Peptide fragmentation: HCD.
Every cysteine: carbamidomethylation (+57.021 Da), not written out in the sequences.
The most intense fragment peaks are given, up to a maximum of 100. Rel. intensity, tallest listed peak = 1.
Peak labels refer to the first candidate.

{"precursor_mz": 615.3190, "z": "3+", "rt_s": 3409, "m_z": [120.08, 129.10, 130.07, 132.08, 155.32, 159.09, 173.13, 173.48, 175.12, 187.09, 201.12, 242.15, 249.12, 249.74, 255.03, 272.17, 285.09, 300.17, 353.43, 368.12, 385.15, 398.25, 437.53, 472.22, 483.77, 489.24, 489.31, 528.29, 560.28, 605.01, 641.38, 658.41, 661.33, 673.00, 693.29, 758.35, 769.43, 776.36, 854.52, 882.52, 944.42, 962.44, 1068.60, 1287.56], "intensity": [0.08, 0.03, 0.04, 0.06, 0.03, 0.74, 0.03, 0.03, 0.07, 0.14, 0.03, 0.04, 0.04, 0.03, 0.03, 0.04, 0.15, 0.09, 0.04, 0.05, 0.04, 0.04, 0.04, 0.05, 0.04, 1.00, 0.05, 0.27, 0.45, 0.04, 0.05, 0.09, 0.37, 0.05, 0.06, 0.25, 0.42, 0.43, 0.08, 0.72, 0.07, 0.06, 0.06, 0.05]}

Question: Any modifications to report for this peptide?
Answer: Yes, list acetylation on the N-terminus.

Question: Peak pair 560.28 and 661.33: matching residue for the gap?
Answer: The gap is 101.05, which matches threonine (T), residue mass 101.05.

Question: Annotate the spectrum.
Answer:
ion	m/z
y4	489.24
immonium W	159.09
b7	882.52
y5	560.28
y7	776.36
b6	769.43
y6	661.33
y7-H2O	758.35
a2	300.17
y1	175.12
y8-H2O	944.42
y8	962.44
b8	1068.60
b5	641.38
y4-NH3	472.22
internal LQ	242.15
internal TV-CO	173.13
internal TV	201.12

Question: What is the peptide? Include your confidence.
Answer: (ac)-ERTVLQLWDTAGQER
Confidence in the match: 90%

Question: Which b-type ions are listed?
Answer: b5, b6, b7 and b8.

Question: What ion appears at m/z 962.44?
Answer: m/z 962.44, ion y8, the last 8 residues (WDTAGQER), charge 1+.